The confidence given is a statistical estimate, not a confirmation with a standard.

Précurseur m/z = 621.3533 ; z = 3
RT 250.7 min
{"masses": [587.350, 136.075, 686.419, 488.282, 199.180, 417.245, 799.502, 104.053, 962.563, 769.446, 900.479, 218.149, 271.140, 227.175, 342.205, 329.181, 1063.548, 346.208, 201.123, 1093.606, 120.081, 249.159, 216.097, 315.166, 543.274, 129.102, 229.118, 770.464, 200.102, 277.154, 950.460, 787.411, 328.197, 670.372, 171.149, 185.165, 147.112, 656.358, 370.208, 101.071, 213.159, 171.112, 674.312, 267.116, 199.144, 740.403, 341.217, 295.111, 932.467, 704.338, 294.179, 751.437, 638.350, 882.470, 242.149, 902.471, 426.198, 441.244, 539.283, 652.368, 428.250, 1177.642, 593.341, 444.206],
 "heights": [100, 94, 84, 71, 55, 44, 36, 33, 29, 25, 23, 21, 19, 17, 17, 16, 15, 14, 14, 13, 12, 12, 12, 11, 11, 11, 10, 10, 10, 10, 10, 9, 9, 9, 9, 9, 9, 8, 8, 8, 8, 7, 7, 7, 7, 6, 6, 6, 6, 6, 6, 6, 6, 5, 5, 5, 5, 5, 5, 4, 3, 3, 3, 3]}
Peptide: LIDLSQVMYLVVAAQAK [near certain]
Modifications: none; Monoisotopic mass: 1861.0383 Da; Share of listed intensity explained: 89%; Source protein: Metastasis-associated in colon cancer protein 1 (MACC1, Q6ZN28); Neutral mass: 1861.038 Da; Order not fixed by the main ion series: L4-Q6
Fragment ions: y1 = 147.11, y2 = 218.15, y3 = 346.21, y4 = 417.25, y5 = 488.28, y6 = 587.35, y6++ = 294.18, y7 = 686.42, y8 = 799.50, y9 = 962.56, y10 = 1093.61, b2 = 227.18, b3 = 342.21, b6 = 670.37, b7 = 769.45, b8 = 900.48, b9 = 1063.55, y1-H2O = 129.10, y2-NH3 = 201.12, y3-H2O = 328.20, y3-NH3 = 329.18, b6-H2O = 652.37, b7-H2O = 751.44, b8-H2O = 882.47, a2 = 199.18, internal VA = 171.11, internal VV-CO = 171.15, internal LV-CO = 185.17, internal VV = 199.14, internal AQ = 200.10, internal LV = 213.16, internal SQ = 216.10, internal ID = 229.12, internal VAA = 242.15, internal YL-CO = 249.16, internal MY-CO = 267.12, internal AAQ = 271.14, internal YL = 277.15, internal MY = 295.11, internal SQV = 315.17, internal VVAA = 341.22, internal VAAQ = 370.21, internal LSQV = 428.25, internal DLSQ = 444.21, Q immonium = 101.07, M immonium = 104.05, Y immonium = 136.08

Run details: The biological source of the sample is Homo sapiens. Sample details: material: cell line; strain: OVCA433. For digestion, trypsin was used. Ions fragmented via HCD.